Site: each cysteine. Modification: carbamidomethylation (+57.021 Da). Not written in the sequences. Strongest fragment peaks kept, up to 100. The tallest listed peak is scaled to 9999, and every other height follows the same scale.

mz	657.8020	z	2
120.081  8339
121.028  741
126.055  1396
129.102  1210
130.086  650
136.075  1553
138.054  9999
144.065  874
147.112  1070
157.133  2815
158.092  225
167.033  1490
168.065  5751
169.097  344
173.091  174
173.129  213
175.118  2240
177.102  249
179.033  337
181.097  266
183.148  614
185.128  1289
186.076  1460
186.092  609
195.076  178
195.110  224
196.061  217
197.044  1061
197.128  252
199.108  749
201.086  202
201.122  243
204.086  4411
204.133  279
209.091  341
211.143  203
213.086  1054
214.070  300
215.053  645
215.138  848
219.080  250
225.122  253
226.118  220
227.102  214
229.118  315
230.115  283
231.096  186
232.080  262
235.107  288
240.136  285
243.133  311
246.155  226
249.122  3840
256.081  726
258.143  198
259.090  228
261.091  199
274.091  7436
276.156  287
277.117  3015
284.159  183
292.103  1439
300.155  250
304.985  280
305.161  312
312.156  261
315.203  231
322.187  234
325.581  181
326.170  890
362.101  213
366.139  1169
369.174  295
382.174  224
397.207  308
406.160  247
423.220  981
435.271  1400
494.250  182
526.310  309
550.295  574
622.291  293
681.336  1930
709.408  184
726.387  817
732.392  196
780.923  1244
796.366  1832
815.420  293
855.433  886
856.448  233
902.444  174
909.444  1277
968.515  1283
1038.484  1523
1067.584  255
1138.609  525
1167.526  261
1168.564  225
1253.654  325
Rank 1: FEELN[+0.9840]MDLFR (prob. 99%)
Molecular formula: C59H87N13O19S | Precursor error: -5.1 ppm | Explained intensity: 28% | Protein: Endoplasmic reticulum chaperone BiP (Hspa5, P20029) | Taxon: Mus musculus
Identified fragments:
120.08 → F immonium
249.12 → a2+
277.12 → b2+
175.12 → y1+
681.34 → y5+
796.37 → y6+
1038.48 → y8+
435.27 → y3+
909.44 → y7+
550.30 → y4+
305.16 → y2-NH3+
1167.53 → y9+
406.16 → b3+
322.19 → y2+
158.09 → y1-NH3+
362.10 → internal-N[+0.9840]MD

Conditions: Biological source: Mus musculus. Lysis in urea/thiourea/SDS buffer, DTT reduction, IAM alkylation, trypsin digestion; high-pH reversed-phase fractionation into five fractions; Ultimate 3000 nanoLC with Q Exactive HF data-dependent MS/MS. Sample conditions: material: male germ cells; fraction: fraction 1. Digest: trypsin. Spectra were recorded on Q Exactive HF using HCD fragmentation.